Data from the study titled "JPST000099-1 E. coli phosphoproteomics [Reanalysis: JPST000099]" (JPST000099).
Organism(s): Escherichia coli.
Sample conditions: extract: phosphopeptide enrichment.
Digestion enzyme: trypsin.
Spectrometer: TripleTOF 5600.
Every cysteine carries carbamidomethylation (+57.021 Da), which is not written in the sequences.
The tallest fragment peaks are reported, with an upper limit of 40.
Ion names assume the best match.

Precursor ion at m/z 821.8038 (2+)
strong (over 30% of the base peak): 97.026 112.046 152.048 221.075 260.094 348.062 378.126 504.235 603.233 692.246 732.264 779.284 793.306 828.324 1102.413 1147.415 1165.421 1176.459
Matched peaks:
221.075 → y2 +DS
378.126 → b3 +DDF
692.246 → b6 +ANE
1165.421 → b11
1147.415 → b11-H2O
Candidate peptides: {"DDFANETADDAEAGDS": "strong, 90%"}
Mods: none; Theoretical neutral mass: 1641.5914 Da; Share of listed intensity explained: 28%; Bonds covered: 4 of 15; Organism: Escherichia coli